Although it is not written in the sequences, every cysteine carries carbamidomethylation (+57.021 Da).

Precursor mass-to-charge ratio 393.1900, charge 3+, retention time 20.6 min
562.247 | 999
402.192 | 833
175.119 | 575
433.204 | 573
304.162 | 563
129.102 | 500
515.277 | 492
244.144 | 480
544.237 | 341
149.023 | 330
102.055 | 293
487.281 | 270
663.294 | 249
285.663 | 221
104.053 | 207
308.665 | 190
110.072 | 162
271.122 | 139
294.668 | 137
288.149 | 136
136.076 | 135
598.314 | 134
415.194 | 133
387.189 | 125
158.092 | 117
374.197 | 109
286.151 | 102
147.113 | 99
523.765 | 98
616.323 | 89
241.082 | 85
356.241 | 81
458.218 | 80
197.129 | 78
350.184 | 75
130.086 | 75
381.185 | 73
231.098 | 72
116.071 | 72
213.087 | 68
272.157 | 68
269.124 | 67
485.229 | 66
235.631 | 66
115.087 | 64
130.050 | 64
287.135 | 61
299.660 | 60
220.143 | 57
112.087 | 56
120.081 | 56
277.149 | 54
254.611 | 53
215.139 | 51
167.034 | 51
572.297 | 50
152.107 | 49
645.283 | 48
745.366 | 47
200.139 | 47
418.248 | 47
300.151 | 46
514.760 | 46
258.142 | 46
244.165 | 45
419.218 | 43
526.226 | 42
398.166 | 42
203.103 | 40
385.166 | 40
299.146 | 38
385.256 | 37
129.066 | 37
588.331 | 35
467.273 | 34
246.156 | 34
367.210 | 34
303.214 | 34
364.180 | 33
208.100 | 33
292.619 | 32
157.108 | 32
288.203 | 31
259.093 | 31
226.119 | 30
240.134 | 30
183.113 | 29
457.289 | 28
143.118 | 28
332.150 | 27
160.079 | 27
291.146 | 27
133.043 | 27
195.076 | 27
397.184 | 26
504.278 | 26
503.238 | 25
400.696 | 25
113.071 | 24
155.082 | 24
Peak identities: [(175.119, "y1 +R"), (304.162, "y2 +E"), (433.204, "y3 +E"), (562.247, "y4 +E"), (663.294, "y5 +T"), (332.150, "y5²⁺"), (523.765, "y8²⁺ +RNL"), (288.149, "b2 +MR"), (402.192, "b3 +N"), (515.277, "b4 +L"), (258.142, "b4²⁺"), (616.323, "b5 +T"), (308.665, "b5²⁺"), (745.366, "b6 +E"), (157.108, "y1-H2O"), (158.092, "y1-NH3"), (286.151, "y2-H2O"), (287.135, "y2-NH3"), (415.194, "y3-H2O"), (208.100, "y3-H2O²⁺"), (544.237, "y4-H2O"), (645.283, "y5-H2O"), (514.760, "y8-H2O²⁺"), (271.122, "b2-NH3"), (385.166, "b3-NH3"), (598.314, "b5-H2O"), (299.660, "b5-H2O²⁺"), (300.151, "b5-NH3²⁺"), (364.180, "b6-H2O²⁺"), (374.197, "a3"), (487.281, "a4"), (588.331, "a5"), (387.189, "prec-H2O³⁺"), (197.129, "int LT-H2O"), (203.103, "int TE-CO"), (213.087, "int TE-H2O"), (215.139, "int LT"), (231.098, "int TE"), (241.082, "int EE-H2O"), (259.093, "int EE"), (102.055, "immonium E"), (104.053, "immonium M"), (112.087, "immonium R-NH3")]
Sequence: MRNLTEEER (strong)
Mods: none; Precursor error: -6.4 ppm; Backbone bonds with an ion: 8 of 8; Protein: Microfibrillar-associated protein 1 (MFAP1, P55081); Taxon: Homo sapiens; Neutral mass: 1176.548 Da; Order not fixed by the main ion series: none

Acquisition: Sample origin: Homo sapiens. Conditions of this sample: strain: K562; material: nuclear fraction; extract: total protein; method: nanoLC-MS/MS Q Exactive Plus, data-dependent. Proteins were proteolysed with trypsin. Ions fragmented via HCD.